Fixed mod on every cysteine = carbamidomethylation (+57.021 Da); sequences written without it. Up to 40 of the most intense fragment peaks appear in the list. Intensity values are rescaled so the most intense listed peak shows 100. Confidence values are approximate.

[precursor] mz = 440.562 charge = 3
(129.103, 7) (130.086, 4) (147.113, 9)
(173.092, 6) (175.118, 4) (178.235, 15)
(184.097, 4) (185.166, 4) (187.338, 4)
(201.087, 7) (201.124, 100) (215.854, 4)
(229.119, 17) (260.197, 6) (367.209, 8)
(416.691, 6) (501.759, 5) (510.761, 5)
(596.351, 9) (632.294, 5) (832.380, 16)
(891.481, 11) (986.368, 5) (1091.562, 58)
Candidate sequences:
  DLAESAHAQHIK (prob. 99%)
Modifications: none | Elemental formula: C56H90N18O19 | Theoretical neutral mass: 1318.6630 Da | Share of listed intensity explained: 79% | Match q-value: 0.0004
Fragment ions:
(129.103, 7)(y_1-H2O) (130.086, 4)(y_1-NH3) (147.113, 9)(y_1)
(173.092, 6)(internal AE-CO) (175.118, 4)(n/a) (178.235, 15)(n/a)
(184.097, 4)(n/a) (185.166, 4)(n/a) (187.338, 4)(n/a)
(201.087, 7)(internal AE) (201.124, 100)(a_2) (215.854, 4)(n/a)
(229.119, 17)(b_2) (260.197, 6)(y_2) (367.209, 8)(y_6 2+)
(416.691, 6)(n/a) (501.759, 5)(y_9-H2O 2+) (510.761, 5)(y_9 2+)
(596.351, 9)(y_5) (632.294, 5)(n/a) (832.380, 16)(n/a)
(891.481, 11)(y_8) (986.368, 5)(n/a) (1091.562, 58)(y_10)

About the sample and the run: The study covers Spodoptera frugiperda and Trichoplusia ni. Sample details: strain: High Five; material: cells; extract: tryptic peptides, high pH reversed-phase prefractionated; method: MaxQuant Andromeda peak list, HCD FTMS. The digestion used trypsin. The software merged each recognised isotope cluster into one peak at charge 1.